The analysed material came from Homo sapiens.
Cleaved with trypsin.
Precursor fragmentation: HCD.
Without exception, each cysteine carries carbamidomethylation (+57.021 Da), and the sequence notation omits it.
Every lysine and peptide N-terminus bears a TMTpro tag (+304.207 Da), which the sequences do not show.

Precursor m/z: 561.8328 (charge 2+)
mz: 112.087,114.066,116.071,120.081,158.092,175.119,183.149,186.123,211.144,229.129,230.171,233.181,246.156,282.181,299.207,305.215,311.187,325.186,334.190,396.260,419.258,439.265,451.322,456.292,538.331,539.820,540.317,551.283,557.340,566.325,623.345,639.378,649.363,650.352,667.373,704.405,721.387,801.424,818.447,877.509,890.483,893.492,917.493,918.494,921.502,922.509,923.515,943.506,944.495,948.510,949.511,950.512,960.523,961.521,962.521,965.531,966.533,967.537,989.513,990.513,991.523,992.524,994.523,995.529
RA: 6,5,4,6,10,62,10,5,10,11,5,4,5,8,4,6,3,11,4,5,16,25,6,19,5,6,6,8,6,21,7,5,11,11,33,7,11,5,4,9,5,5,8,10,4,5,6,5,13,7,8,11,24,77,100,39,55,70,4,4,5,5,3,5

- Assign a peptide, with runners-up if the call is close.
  {"NFTPLAR": "almost certain"}

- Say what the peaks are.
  {"112.087": "immonium R-NH3", "120.081": "immonium F", "158.092": "y1-NH3", "175.119": "y1", "229.129": "y2-NH3", "246.156": "y2", "282.181": "int(PLA)", "305.215": "whole tag", "419.258": "b1", "439.265": "y4-NH3", "456.292": "y4", "538.331": "a2", "540.317": "y5-NH3", "557.340": "y5", "566.325": "b2", "639.378": "a3", "649.363": "b3-H2O", "650.352": "b3-NH3", "667.373": "b3", "704.405": "y6", "877.509": "b5"}

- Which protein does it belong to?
  General transcription factor IIF subunit 1 (GTF2F1, P35269), residues 145 to 151; it is shared, with other genes numbering 1.